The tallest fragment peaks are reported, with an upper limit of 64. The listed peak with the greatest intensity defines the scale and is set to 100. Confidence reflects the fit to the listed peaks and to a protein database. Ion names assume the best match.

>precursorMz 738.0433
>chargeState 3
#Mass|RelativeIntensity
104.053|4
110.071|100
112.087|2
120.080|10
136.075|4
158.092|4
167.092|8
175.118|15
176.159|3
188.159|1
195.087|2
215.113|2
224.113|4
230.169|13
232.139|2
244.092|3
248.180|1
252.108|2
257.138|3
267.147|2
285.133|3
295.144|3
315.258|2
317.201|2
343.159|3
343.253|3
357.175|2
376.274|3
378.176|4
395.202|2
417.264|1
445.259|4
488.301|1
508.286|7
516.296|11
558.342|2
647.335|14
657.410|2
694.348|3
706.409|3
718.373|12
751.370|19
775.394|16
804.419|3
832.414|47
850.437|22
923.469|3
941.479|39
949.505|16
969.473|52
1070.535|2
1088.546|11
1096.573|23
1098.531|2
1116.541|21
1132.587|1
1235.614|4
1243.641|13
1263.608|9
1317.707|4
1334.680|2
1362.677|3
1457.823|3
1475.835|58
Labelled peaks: imm M 104.05 | imm H 110.07 | imm R-NH3 112.09 | imm F 120.08 | imm Y 136.08 | y1-NH3+ 158.09 | GH-CO internal 167.09 | y1+ 175.12 | GH internal 195.09 | y2-NH3+ 215.11 | cleaved tag 230.17 | y2+ 232.14 | GGE internal 244.09 | GGH internal 252.11 | HF-CO internal 257.14 | FF-CO internal 267.15 | HF internal 285.13 | FF internal 295.14 | b1+ 317.20 | VGGE internal 343.16 | GGEI internal 357.18 | y3-NH3+ 378.18 | y3+ 395.20 | a3+ 417.26 | b3+ 445.26 | a4+ 488.30 | y4+ 508.29 | b4+ 516.30 | b5+ 647.34 | y6+ 694.35 | b6+ 718.37 | y7+ 751.37 | b7+ 775.39 | a8+ 804.42 | b8+ 832.41 | y8+ 850.44 | a9+ 941.48 | y9+ 949.51 | b9+ 969.47 | a10+ 1088.55 | y10+ 1096.57 | b10-H2O+ 1098.53 | b10+ 1116.54 | a11+ 1235.61 | y11+ 1243.64 | b11+ 1263.61 | a12+ 1334.68 | b12+ 1362.68
Likeliest peptide: (+229.16)-SGAAMAGGHFFVVGGEIYGR [firm]
PTMs: a TMT 6/10/11-plex tag on the N-terminus
Chemical formula: C97[13C]4H151N26[15N]O27S
Theoretical neutral mass: 2211.1098 Da
Precursor mass error: -0.8 ppm
Intensity explained: 85%
Source protein: Uncharacterized protein (NEMVEDRAFT_v1g231809, A7RHG1)
Position in protein: 147-166
Measured neutral mass: 2211.108 Da

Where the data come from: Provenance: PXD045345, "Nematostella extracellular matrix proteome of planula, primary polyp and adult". Taxon: Nematostella vectensis. Sample conditions: material: decellularized mesoglea (extracellular matrix). The peptides come from proteins digested with trypsin. The instrument in this experiment was Q Exactive.